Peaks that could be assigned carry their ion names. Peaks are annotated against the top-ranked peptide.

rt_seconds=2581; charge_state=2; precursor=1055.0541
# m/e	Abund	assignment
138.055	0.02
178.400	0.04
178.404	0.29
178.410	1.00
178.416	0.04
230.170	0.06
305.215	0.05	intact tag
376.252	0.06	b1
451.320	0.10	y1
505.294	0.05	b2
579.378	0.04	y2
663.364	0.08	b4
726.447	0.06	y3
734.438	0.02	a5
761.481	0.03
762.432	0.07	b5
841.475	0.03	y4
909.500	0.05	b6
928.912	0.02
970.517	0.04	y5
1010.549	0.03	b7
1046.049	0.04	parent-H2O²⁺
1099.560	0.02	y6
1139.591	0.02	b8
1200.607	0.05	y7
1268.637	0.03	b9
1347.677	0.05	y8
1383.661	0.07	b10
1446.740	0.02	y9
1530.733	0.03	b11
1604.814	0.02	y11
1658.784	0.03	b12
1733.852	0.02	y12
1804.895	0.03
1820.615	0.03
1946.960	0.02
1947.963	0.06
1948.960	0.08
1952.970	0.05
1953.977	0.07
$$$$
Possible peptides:
* [TMTpro]-AEGTVFTEEDFQK[TMTpro]: 99%
Modifications: a TMTpro tag on the N-terminus and a TMTpro tag on K13
Chemical formula: C82[13C]14H147N17[15N]4O31
Calculated monoisotopic mass: 2108.0923 Da
Cleavages seen: 11 of 12
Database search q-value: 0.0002
Protein's organism: Homo sapiens
Precursor neutral mass: 2108.094 Da
Residues whose order the peaks leave open: G3-T4

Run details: Sample species: Homo sapiens. Sample conditions: strain: HCT116; material: cell lysate; extract: soluble fraction after 48-58 °C heat gradient; multiplexed treatments: water control, O-acetyl-ADP-ribose, ADP-ribose, nicotinamide, NAD, AMP (1 mM each). Protease: trypsin. Spectra were recorded on Orbitrap Fusion Lumos using HCD fragmentation.